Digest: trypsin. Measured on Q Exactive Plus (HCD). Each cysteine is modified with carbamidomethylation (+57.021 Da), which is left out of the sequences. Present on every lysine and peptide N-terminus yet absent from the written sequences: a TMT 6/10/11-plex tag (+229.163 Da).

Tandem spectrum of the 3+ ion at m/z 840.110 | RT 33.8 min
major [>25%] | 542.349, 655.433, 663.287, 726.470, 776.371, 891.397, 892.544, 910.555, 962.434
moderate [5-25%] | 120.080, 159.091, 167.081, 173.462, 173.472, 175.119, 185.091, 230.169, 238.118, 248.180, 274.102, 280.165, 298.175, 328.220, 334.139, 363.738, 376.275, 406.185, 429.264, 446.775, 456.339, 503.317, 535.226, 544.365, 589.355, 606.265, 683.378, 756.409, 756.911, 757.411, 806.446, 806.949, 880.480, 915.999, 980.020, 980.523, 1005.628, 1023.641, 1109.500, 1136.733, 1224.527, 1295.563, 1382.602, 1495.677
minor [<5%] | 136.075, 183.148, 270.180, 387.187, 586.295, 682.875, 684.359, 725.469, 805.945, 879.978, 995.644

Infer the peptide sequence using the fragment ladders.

The neutral mass calculated from the precursor m/z 840.110 and charge 3+ is 2517.308 Da.

Take water plus a proton (19.018) as the start and read the y series from the C-terminus:
y1 175.119: +156.101 = R
y3 406.185: +231.066 = a gap that could be A + C(+57.02)
y4 535.226: +129.041 = E
y5 606.265: +71.039 = A
y6 663.287: +57.022 = G
y7 776.371: +113.084 = L/I
y8 891.397: +115.026 = D
y9 962.434: +71.037 = A
y10 1109.500: +147.066 = F
y11 1224.527: +115.027 = D
y12 1295.563: +71.036 = A
y13 1382.602: +87.039 = S
y14 1495.677: +113.075 = L/I
Interval from the last y ion to the full peptide (MH+): 1022.64 = a gap, left open

b-ion series, N-terminus onward, starting at 1.007 (a proton):
b2 429.264: +428.257 = a gap that could be A + Q, after taking off the terminal +229.16
b3 542.349: +113.085 = L/I
b4 655.433: +113.084 = L/I
b5 726.470: +71.037 = A
b7 910.555: +184.085 = a gap that could be P + S
b8 1023.641: +113.086 = L/I

These steps get as far as <428.257>LLA<184.085>LLSADFADLGAE<231.066>R, leaving the gaps open. Mass does not tell L from I, so L stands for either.

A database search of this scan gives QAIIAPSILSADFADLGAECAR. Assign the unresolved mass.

428.257 Da is [TMT6plex]-QA, whose residues add up to 428.259.
184.085 Da is PS, whose residues add up to 184.085.
231.066 Da is C[Carbamidomethyl]A, whose residues add up to 231.068.
Calculated mass 2517.310 Da; observed 2517.308 Da.

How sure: high, 99%
Peak assignments: 120.080 [imm F], 167.081 [internal PS-H2O], 175.119 [y(1)+], 185.091 [internal PS], 230.169 [tag ion], 274.102 [internal SAD], 280.165 [internal PSI-H2O], 298.175 [internal PSI], 334.139 [internal ADF], 387.187 [internal LSAD], 406.185 [y(3)+], 429.264 [b(2)+], 535.226 [y(4)+], 542.349 [b(3)+], 606.265 [y(5)+], 655.433 [b(4)+], 663.287 [y(6)+], 726.470 [b(5)+], 776.371 [y(7)+], 891.397 [y(8)+], 892.544 [b(7)-H2O+], 910.555 [b(7)+], 962.434 [y(9)+], 995.644 [a(8)+], 1005.628 [b(8)-H2O+], 1023.641 [b(8)+], 1109.500 [y(10)+], 1224.527 [y(11)+], 1295.563 [y(12)+], 1382.602 [y(13)+], 1495.677 [y(14)+]